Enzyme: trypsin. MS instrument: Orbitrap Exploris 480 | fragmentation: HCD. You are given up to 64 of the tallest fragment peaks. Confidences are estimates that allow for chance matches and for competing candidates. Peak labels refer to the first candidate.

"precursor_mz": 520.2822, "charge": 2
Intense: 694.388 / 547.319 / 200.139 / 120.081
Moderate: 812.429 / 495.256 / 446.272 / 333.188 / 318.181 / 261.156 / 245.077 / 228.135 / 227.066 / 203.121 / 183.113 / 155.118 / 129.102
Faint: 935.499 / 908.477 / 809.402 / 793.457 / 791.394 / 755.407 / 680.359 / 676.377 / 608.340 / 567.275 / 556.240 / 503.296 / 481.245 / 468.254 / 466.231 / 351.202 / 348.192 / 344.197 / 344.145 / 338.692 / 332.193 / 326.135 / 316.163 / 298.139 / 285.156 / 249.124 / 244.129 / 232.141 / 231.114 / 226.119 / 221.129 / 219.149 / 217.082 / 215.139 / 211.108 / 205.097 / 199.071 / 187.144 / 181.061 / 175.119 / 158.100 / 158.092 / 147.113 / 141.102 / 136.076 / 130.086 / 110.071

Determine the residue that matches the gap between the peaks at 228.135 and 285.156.
Gap of 57.021 observed, consistent with residue mass 57.021 for glycine (G).

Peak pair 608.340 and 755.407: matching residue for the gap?
The step is 147.067; phenylalanine (F) has residue mass 147.068 and matches it.

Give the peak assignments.
- y1, 147.113
- y2, 261.156
- y3, 332.193
- y4, 495.256
- y5, 608.340
- y6, 755.407
- y7, 812.429
- b2, 228.135
- b3, 285.156
- y1-H2O, 129.102
- y1-NH3, 130.086
- y2-NH3, 244.129
- b2-NH3, 211.108
- a2, 200.139
- internal IGF, 318.181
- internal IYA, 348.192
- internal GFIY, 481.245
- imm F, 120.081
- imm Y, 136.076

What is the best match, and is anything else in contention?
NIGFIYANK, near certain